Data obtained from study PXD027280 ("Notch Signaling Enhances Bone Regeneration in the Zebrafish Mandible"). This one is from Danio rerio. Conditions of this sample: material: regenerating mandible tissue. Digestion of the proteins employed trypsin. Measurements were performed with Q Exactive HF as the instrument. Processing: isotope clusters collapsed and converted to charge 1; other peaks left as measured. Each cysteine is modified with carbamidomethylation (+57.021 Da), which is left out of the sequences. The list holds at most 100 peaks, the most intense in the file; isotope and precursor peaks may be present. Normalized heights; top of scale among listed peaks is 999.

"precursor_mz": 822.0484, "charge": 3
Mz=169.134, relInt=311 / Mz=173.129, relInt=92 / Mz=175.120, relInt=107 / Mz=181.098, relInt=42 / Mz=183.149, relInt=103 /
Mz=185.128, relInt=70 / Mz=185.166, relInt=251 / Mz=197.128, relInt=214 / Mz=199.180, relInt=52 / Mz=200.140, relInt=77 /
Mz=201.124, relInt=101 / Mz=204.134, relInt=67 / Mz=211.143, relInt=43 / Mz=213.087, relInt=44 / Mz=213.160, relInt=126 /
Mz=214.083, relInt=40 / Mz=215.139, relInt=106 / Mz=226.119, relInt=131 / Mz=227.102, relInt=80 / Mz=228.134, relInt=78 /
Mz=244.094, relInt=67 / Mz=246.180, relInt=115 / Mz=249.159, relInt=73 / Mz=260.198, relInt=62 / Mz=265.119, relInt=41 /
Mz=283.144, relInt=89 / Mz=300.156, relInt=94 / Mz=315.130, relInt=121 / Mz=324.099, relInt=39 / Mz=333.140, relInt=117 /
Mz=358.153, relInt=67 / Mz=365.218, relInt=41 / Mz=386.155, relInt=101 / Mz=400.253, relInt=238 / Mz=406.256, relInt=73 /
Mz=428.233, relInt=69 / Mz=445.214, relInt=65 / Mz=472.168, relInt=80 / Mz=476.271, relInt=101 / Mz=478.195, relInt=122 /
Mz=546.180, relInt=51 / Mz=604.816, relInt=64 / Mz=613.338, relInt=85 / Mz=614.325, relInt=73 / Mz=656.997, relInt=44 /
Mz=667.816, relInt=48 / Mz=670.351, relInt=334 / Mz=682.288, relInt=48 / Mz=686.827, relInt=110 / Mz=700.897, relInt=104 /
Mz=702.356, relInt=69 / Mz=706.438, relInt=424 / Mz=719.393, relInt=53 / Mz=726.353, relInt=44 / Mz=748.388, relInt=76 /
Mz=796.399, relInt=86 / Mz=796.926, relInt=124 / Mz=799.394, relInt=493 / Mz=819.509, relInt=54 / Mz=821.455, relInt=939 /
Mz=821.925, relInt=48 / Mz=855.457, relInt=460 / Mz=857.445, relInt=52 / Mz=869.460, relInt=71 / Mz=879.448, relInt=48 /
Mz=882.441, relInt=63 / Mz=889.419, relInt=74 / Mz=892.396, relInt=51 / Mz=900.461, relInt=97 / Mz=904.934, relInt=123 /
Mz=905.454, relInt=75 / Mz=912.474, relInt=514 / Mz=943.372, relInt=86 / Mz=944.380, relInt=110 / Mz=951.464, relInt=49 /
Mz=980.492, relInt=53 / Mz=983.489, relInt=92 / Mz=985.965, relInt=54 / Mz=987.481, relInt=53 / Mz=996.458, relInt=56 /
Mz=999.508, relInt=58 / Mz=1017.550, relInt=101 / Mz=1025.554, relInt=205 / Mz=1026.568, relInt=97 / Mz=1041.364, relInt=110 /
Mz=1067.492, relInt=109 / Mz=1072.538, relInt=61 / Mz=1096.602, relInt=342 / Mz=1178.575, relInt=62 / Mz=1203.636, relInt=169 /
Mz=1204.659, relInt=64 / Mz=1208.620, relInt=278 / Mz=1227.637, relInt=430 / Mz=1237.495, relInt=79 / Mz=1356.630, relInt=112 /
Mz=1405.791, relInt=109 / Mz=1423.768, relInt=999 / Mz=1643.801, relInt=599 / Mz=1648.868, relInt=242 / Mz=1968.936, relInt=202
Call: SSGTYCCGPAPVMAILEGHTEVK (99%)
Elemental formula: C104H166N28O35S3 | Backbone bonds with an ion: 13 of 22 | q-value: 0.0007 | Species: Danio rerio | Measured neutral mass: 2463.123 Da
Assignments:
* 214.083 = b3-H2O
* 226.119 = internal GPA
* 246.180 = y2
* 300.156 = internal LEG
* 315.130 = b4-H2O
* 333.140 = b4
* 365.218 = internal PAPV
* 476.271 = y4
* 478.195 = b5-H2O
* 613.338 = y5
* 614.325 = y11^2
* 670.351 = y6
* 799.394 = y7
* 912.474 = y8
* 1025.554 = y9
* 1041.364 = b10
* 1096.602 = y10
* 1227.637 = y11
* 1237.495 = b12
* 1423.768 = y13
* 1648.868 = y16
* 1968.936 = y18